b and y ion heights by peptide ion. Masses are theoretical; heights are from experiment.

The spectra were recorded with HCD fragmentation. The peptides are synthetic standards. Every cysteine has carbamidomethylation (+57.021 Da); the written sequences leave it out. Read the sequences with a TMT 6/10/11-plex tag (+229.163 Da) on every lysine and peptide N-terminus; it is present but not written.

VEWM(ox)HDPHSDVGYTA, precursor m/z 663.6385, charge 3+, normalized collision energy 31
191.103 <76> <y2>
329.239 <3> <b1>
354.166 <2> <y3>
458.281 <7> <b2>
510.256 <1> <y5>
522.245 <49> <b6^2>
639.300 <15> <b8^2>
644.361 <7> <b3>
682.816 <8> <b9^2>
740.330 <37> <b10^2>
789.864 <19> <b11^2>
791.396 <8> <b4>
818.375 <100> <b12^2>
899.906 <29> <b13^2>
946.427 <3> <y9>
1043.482 <39> <b6>

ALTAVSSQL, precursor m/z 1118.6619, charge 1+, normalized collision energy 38
260.160 <1> <y2>
301.207 <74> <b1>
414.291 <62> <b2>
515.339 <92> <b3>
586.376 <100> <b4>
685.445 <42> <b5>
772.477 <21> <b6>
859.509 <5> <b7>
987.567 <3> <b8>

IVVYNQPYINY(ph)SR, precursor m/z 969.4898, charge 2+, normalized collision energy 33
175.119 <16> <y1>
262.151 <6> <y2>
343.254 <100> <b1>
442.323 <93> <b2>
505.181 <6> <y3>
541.391 <81> <b3>
619.224 <21> <y4>
704.454 <31> <b4>
732.308 <11> <y5>
818.497 <32> <b5>
895.371 <5> <y6>
946.556 <55> <b6>
992.424 <73> <y7>
1120.482 <2> <y8>
1206.672 <10> <b8>
1234.525 <23> <y9>
1319.756 <8> <b9>
1397.589 <39> <y10>
1433.799 <2> <b10>
1496.657 <27> <y11>
1595.725 <29> <y12>

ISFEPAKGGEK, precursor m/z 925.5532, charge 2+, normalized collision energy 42
343.254 <100> <b1>
376.276 <77> <y1>
430.286 <100> <b2>
488.813 <5> <y5^2>
505.318 <12> <y2>
562.340 <22> <y3>
572.858 <34> <y7^2>
577.355 <53> <b3>
619.361 <62> <y4>
637.379 <4> <y8^2>
706.397 <90> <b4>
803.450 <17> <b5>
874.487 <14> <b6>
976.619 <27> <y5>
1047.656 <8> <y6>
1144.709 <73> <y7>
1231.745 <6> <b7>
1273.752 <9> <y8>
1420.820 <5> <y9>
1507.852 <13> <y10>